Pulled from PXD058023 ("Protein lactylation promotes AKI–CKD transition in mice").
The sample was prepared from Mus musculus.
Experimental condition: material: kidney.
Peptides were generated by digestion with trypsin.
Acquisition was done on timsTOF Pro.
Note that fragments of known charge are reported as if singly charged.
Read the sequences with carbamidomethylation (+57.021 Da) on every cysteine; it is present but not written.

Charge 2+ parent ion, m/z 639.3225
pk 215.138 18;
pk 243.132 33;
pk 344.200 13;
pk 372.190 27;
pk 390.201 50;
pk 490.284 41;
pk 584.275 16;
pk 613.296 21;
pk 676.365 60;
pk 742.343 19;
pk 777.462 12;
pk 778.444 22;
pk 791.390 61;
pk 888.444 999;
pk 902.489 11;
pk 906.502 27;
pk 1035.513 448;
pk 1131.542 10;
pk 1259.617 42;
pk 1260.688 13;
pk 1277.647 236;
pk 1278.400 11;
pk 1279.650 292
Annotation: y6 at 888.444, y7 at 1035.513, y5 at 791.390, y4 at 676.365, b3 at 390.201, y3 at 490.284, b2 at 243.132, b3-18 at 372.190, internal PDWK[+86.0368] at 613.296, internal PDWK[+86.0368]E at 742.343, a2 at 215.138, b5-18 at 584.275, b8 at 1131.542
Suggested sequence: ELFPDWK[+86.0368]EK, probable
Molecular formula: C61H88N12O18
Calculated monoisotopic mass: 1276.6340 Da
Precursor mass error: -2.7 ppm
Protein: Electron transfer flavoprotein-ubiquinone oxidoreductase, mitochondrial (Etfdh, Q921G7)
Protein positions: 125-133